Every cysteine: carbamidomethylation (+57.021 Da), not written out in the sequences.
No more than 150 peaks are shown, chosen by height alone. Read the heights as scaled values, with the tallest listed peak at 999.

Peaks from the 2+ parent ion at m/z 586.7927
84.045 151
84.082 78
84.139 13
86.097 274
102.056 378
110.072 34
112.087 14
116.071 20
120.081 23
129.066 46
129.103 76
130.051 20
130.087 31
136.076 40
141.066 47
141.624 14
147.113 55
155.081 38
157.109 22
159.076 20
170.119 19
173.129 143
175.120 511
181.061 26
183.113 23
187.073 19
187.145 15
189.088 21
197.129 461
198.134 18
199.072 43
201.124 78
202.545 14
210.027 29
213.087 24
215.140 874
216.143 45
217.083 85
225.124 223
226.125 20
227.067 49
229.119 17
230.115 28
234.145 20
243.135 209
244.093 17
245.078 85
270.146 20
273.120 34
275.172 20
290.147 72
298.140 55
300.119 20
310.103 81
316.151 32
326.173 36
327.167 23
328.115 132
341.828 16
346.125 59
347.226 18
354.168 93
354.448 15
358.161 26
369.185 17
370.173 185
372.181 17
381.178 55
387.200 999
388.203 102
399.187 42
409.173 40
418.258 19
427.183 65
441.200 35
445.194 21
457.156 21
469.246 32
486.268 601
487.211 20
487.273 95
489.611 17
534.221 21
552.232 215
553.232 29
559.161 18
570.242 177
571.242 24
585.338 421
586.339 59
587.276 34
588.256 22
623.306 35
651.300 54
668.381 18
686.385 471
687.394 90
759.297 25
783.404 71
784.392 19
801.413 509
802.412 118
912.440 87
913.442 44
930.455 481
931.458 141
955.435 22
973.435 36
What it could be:
  ELEDTVVPDR - 0.99
Modifications: none
Theoretical neutral mass: 1171.5721 Da
Precursor mass error: -1.1 ppm
Explained intensity: 79%
Protein's organism: Gibberella zeae
Peak assignments: 84.045 immonium E-H2O; 86.097 immonium L/I; 102.056 a1+; 112.087 immonium R-NH3; 157.109 y1-H2O+; 173.129 TV-CO internal; 175.120 y1+; 183.113 TV-H2O internal; 189.088 DT-CO internal; 197.129 VP internal; 198.134 VP internal M+1; 199.072 DT-H2O internal; 201.124 TV internal; 213.087 PD internal; 215.140 a2+; 216.143 a2+ M+1; 217.083 DT internal; 225.124 b2-H2O+; 226.125 b2-H2O+ M+1; 227.067 ED-H2O internal; 243.135 b2+; 245.078 ED internal; 273.120 y2-NH3+; 290.147 y2+; 298.140 DTV-H2O internal; 316.151 DTV internal; 328.115 EDT-H2O internal; 346.125 EDT internal; 354.168 b3-H2O+; 358.161 LED internal; 369.185 y3-H2O+; 370.173 y3-NH3+; 372.181 b3+; 387.200 y3+; 388.203 y3+ M+1; 445.194 EDTV internal; 469.246 y4-NH3+; 486.268 y4+; 487.273 y4+ M+1; 570.242 b5-H2O+; 571.242 b5-H2O+ M+1; 668.381 y6-H2O+; 686.385 y6+; 687.394 y6+ M+1; 783.404 y7-H2O+; 784.392 y7-NH3+; 801.413 y7+; 802.412 y7+ M+1; 912.440 y8-H2O+; 913.442 y8-H2O+ M+1; 930.455 y8+; 931.458 y8+ M+1

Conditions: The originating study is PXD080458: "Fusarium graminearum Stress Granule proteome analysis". Taxon: Fusarium graminearum. Sample details: extract: stress granule-enriched fraction. The peptides come from proteins digested with trypsin. MS/MS acquired on Q Exactive.